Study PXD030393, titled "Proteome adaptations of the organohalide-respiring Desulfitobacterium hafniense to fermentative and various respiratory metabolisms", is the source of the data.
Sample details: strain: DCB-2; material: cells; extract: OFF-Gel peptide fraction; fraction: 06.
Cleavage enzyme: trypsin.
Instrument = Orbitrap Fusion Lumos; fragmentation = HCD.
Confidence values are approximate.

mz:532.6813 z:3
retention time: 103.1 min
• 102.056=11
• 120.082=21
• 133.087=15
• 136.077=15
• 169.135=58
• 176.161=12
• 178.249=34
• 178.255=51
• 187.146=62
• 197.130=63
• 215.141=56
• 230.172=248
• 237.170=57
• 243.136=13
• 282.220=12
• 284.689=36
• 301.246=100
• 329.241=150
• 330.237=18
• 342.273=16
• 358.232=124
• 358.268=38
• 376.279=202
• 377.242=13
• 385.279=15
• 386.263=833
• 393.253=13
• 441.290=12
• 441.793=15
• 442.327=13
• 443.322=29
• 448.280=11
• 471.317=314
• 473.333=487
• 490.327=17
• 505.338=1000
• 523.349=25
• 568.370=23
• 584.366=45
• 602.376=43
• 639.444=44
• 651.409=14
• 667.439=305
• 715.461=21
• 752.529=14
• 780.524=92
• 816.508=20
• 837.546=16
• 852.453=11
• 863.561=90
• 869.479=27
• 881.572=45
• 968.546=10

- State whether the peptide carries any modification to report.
  Yes; a TMT 6/10/11-plex tag on the N-terminus and a TMT 6/10/11-plex tag on K10.

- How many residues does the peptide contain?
  Number of residues: 10.

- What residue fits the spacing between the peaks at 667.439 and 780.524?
  They sit 113.085 apart, and that matches leucine or isoleucine (L/I) (residue mass 113.084).

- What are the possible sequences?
  (tmt)-QLPVLTLEPK(tmt)
ID confidence: 99%
Alternatives: nothing close

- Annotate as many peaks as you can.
  - y2+, 473.333
- b2+, 471.317
- b4+, 667.439
- tag ion, 230.172
- y1+, 376.279
- b1+, 358.232
- b5+, 780.524
- b6-H2O+, 863.561
- y2++, 237.170
- y3-H2O+, 584.366
- b6+, 881.572
- a4+, 639.444
- y3+, 602.376
- y1-H2O+, 358.268
- a2+, 443.322
- b3+, 568.370
- y4+, 715.461
- y5+, 816.508
- a1+, 330.237
- a5+, 752.529
- imm(E), 102.056

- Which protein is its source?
  Flagellar biosynthesis protein FlhA (flhA, B8FTQ1), residues 584 to 593.

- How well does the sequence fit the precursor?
  The calculated value is m/z 532.6761, and the resulting error is +9.8 ppm.

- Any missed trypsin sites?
  Zero.

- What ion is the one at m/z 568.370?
  mz=568.370; ion=b3+; description=the first 3 residues (QLP), charge 1+